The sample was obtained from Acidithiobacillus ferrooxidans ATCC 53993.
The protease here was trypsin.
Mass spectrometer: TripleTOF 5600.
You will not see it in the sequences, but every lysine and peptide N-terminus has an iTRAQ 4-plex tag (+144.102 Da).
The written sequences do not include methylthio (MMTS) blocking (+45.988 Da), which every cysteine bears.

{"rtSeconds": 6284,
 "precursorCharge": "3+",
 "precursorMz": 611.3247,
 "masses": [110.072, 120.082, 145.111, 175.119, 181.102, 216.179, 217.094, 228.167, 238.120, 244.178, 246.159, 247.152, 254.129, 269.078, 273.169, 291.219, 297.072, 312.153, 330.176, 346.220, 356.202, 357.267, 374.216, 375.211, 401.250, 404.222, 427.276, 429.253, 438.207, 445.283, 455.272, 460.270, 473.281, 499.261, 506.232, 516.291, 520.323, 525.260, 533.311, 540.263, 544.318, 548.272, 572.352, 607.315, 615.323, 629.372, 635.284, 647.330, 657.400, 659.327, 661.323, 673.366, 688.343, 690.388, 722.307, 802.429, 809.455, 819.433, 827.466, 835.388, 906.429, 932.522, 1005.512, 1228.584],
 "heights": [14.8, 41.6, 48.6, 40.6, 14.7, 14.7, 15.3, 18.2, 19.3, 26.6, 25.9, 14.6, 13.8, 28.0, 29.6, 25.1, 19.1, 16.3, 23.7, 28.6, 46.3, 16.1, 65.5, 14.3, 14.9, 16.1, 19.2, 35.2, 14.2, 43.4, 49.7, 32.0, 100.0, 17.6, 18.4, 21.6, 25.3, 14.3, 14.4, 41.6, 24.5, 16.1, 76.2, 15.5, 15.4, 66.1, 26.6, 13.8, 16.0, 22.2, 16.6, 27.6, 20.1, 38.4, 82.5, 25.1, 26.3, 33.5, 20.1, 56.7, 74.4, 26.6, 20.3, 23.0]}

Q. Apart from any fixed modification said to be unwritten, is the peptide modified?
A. Negative.

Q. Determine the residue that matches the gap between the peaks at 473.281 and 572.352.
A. The distance between the peaks is 99.071, which fits the residue mass of valine (V), 99.068.

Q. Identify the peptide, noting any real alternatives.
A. GATVVGPTVALSEMEAR, very high

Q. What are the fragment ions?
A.
175.119  y1
246.159  y2
506.232  y4
635.284  y5
722.307  y6
835.388  y7
906.429  y8
1005.512  y9
273.169  b2
374.216  b3
473.281  b4
572.352  b5
629.372  b6
827.466  b8
356.202  b3-H2O
455.272  b4-H2O
809.455  b8-H2O
346.220  a3

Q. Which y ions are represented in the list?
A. y1, y2, y4, y5, y6, y7, y8 and y9.

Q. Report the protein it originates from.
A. Type I polyketide synthase (DN052_11300, A0A2W1KGV0), residues 694 to 710.